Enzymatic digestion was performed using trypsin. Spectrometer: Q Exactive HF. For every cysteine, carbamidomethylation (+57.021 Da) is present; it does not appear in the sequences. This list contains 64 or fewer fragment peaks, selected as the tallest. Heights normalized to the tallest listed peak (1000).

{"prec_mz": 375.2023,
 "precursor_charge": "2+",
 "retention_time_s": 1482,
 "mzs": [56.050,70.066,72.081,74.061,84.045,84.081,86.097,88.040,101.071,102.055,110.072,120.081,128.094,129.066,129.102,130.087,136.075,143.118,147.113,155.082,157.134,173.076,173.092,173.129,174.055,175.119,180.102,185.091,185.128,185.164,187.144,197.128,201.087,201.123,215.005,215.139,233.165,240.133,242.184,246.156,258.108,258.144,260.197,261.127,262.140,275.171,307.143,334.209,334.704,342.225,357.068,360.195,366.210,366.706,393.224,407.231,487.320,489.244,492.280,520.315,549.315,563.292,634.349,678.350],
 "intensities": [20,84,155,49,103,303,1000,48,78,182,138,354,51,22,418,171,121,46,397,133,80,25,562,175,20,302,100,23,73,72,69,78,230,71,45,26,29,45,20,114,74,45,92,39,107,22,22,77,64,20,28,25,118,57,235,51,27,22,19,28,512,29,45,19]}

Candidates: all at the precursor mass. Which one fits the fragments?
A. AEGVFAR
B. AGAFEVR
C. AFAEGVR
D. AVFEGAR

AEGVFAR, candidate A. Matched b and y ions per candidate: 7 for A, 3 for B, 2 for C and 3 for D.

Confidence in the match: 0.99
Annotation: 72.081 V immonium; 84.045 E-H2O immonium; 102.055 E immonium; 120.081 F immonium; 173.092 a2; 175.119 y1; 201.087 b2; 246.156 y2; 258.108 b3; 393.224 y3; 549.315 y5; 678.350 y6